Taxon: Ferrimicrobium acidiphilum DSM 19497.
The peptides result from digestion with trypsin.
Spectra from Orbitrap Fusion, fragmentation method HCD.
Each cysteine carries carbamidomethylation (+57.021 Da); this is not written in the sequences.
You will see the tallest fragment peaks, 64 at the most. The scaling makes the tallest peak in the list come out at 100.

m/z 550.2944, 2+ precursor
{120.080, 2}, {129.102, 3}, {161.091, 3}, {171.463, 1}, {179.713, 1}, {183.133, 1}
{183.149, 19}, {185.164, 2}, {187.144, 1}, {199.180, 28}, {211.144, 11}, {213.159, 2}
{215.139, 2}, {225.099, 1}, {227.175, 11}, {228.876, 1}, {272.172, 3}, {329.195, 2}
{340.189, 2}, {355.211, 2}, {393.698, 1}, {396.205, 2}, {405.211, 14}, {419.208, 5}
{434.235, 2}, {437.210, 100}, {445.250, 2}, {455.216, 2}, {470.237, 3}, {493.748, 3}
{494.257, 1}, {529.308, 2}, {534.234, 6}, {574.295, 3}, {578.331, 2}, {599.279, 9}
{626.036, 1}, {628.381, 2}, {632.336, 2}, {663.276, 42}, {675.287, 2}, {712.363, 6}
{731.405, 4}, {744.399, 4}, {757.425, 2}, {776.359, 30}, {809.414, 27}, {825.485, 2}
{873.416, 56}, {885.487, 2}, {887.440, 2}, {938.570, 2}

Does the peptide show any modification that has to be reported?
Yep: oxidation on M7.

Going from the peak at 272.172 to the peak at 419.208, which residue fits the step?
A difference of 147.036 is observed; it matches methionine (M) with oxidation, residue mass 147.035.

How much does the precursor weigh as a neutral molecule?
Neutral mass = 2 × (m/z − 1.00728) = 1098.574 Da.

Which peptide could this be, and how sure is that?
1. ILPLEDM[+15.9949]PR 99%

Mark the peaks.
y2 +PR 272.172, y3 +M[+15.9949] 419.208, y4 +D 534.234, y5 +E 663.276, y6 +L 776.359, y7 +P 873.416, y7²⁺ 437.210, y8²⁺ +L 493.748, b2 +IL 227.175, y3-CH4SO 355.211, y4-CH4SO 470.237, y5-CH4SO 599.279, y6-CH4SO 712.363, y7-CH4SO 809.414, y7-CH4SO²⁺ 405.211, a2 199.180, internal LP-CO 183.149, internal LP 211.144, internal PLE 340.189, internal PLED 455.216

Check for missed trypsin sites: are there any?
Zero.

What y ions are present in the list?
y2, y3, y4, y5, y6, y7 and y8.

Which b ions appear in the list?
b2.

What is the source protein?
DNA-directed RNA polymerase subunit beta (rpoB, A0A0D8FWV3), residues 889 to 897.